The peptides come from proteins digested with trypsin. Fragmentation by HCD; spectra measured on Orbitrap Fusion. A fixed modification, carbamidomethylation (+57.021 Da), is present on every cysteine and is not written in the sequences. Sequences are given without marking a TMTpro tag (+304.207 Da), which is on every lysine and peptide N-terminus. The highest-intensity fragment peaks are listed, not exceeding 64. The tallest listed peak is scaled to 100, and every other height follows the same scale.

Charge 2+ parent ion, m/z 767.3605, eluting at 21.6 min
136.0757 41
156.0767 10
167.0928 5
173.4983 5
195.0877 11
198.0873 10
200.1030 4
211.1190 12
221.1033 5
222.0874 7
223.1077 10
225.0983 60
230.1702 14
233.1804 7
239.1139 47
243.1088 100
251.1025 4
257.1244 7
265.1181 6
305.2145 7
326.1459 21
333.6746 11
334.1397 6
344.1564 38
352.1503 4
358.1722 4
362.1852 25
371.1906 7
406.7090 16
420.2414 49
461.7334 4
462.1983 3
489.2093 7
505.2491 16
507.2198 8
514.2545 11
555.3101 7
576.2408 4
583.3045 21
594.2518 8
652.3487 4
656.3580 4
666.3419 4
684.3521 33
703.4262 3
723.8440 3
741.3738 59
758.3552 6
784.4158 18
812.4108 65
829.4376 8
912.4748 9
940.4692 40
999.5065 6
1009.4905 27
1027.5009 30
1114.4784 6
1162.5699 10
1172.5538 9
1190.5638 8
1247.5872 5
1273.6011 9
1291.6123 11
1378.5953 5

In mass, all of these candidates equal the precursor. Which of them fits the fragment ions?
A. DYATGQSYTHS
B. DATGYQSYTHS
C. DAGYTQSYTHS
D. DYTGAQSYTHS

The answer is D.

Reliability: 0.99
Annotation: 243.11 y2, 344.16 y3, 507.22 y4, 594.25 y5, 1114.48 y10, 420.24 b1, 583.30 b2, 684.35 b3, 741.37 b4, 812.41 b5, 940.47 b6, 1027.50 b7, 1190.56 b8, 1291.61 b9, 225.10 y2-H2O, 326.15 y3-H2O, 489.21 y4-H2O, 576.24 y5-H2O, 666.34 b3-H2O, 1009.49 b7-H2O, 1172.55 b8-H2O, 1273.60 b9-H2O, 555.31 a2, 656.36 a3, 784.42 a5, 912.47 a6, 999.51 a7, 1162.57 a8, 758.36 prec-H2O(2+), 200.10 int(AQ), 211.12 int(TH-CO), 221.10 int(TH-H2O), 223.11 int(SY-CO), 239.11 int(TH), 251.10 int(SY), 257.12 int(GAQ), 265.12 int(YT), 334.14 int(SYT-H2O), 352.15 int(SYT), 358.17 int(TGAQ), 136.08 Y immonium, 305.21 intact tag